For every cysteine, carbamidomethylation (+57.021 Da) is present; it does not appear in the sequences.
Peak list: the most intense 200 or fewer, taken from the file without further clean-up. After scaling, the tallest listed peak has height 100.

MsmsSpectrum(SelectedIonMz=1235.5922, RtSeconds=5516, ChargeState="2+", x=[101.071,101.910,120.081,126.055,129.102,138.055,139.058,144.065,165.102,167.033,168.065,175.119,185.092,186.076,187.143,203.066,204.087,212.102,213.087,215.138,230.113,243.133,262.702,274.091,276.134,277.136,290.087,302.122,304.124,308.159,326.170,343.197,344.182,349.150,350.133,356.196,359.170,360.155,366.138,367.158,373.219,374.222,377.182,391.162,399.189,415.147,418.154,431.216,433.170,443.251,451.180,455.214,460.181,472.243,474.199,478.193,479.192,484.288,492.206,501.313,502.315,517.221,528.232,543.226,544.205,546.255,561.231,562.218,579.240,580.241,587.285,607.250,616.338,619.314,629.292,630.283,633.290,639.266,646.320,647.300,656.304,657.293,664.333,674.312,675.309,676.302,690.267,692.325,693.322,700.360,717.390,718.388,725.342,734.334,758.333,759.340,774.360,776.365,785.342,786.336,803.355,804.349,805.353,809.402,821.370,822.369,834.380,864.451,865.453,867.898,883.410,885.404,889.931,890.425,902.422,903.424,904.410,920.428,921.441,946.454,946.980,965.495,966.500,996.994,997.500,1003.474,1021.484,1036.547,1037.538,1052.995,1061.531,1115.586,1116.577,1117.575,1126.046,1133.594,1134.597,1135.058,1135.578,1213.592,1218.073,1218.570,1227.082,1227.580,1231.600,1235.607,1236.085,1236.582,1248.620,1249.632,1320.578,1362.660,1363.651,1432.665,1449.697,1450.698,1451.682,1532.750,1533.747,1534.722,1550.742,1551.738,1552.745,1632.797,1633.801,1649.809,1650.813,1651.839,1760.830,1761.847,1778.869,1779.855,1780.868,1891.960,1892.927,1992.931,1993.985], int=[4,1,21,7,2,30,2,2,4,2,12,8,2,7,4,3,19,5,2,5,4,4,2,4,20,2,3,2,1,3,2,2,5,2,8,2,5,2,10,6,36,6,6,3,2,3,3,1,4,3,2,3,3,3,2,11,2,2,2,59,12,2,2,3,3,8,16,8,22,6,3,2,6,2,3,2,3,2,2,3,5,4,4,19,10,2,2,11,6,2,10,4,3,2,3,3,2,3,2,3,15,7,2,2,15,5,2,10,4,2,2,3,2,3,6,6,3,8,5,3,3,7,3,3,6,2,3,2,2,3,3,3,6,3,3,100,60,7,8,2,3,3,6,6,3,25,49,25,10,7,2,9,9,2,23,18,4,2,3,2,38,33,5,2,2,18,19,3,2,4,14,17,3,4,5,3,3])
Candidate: SDFQTLEVTSNDPATFTDKPTR
Probability correct: 99%
Close rivals: nothing close
Mods: none | Elemental formula: C106H164N28O40 | Monoisotopic mass: 2469.1660 Da | Precursor error: +1.6 ppm | Source protein: Platelet endothelial cell adhesion molecule (Pecam1, Q08481) | Position in protein: 438-459 | Stretches of unproven order: S1-D2, P20-T21
What each peak is: 175.119 (y1), 373.219 (y3), 501.313 (y4), 616.338 (y5), 717.390 (y6), 864.451 (y7), 965.495 (y8), 1036.547 (y9), 1133.594 (y10), 1248.620 (y11), 1362.660 (y12), 1449.697 (y13), 725.342 (y13++), 1550.742 (y14), 1649.809 (y15), 1778.869 (y16), 889.931 (y16++), 1891.960 (y17), 996.994 (y18++), 203.066 (b2), 350.133 (b3), 478.193 (b4), 579.240 (b5), 692.325 (b6), 821.370 (b7), 920.428 (b8), 1021.484 (b9), 356.196 (y3-NH3), 484.288 (y4-NH3), 700.360 (y6-NH3), 1115.586 (y10-H2O), 1116.577 (y10-NH3), 1231.600 (y11-NH3), 1432.665 (y13-NH3), 1532.750 (y14-H2O), 1632.797 (y15-NH3), 1760.830 (y16-H2O), 1761.847 (y16-NH3), 1126.046 (y20-NH3++), 460.181 (b4-H2O), 561.231 (b5-H2O), 562.218 (b5-NH3), 674.312 (b6-H2O), 803.355 (b7-H2O), 902.422 (b8-H2O), 1003.474 (b9-H2O), 664.333 (a6), 1227.082 (parent-NH3++), 185.092 (internal DP-CO), 187.143 (internal TL-CO), 212.102 (internal QT-H2O), 213.087 (internal DP), 215.138 (internal TL), 230.113 (internal QT), 243.133 (internal LE), 276.134 (internal FQ), 326.170 (internal TLE-H2O), 343.197 (internal QTL), 344.182 (internal TLE), 359.170 (internal FQT-H2O), 377.182 (internal FQT), 391.162 (internal DFQ), 418.154 (internal TSND), 443.251 (internal TLEV), 492.206 (internal DFQT), 633.290 (internal PATFTD), 101.071 (Imm-Q), 120.081 (Imm-F), 277.136 (internal FQ isotope), 374.222 (y3 isotope), 479.192 (b4 isotope), 502.315 (y4 isotope), 580.241 (b5 isotope), 675.309 (b6-H2O isotope), 718.388 (y6 isotope), 822.369 (b7 isotope), 865.453 (y7 isotope), 890.425 (y16++ isotope), 903.424 (b8-H2O isotope), 966.500 (y8 isotope), 997.500 (y18++ isotope), 1117.575 (y10-NH3 isotope), 1134.597 (y10 isotope), 1227.580 (parent-NH3++ isotope), 1249.632 (y11 isotope), 1450.698 (y13 isotope), 1533.747 (y14-H2O isotope), 1551.738 (y14 isotope), 1552.745 (y14 2nd isotope), 1633.801 (y15-NH3 isotope), 1650.813 (y15 isotope)

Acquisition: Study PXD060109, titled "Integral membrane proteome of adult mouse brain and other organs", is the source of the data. The biological material was derived from Mus musculus. Sample conditions: genotype: wild type; material: lung; extract: integral membrane fraction (carbonate-extracted); time: adult. Digested with trypsin.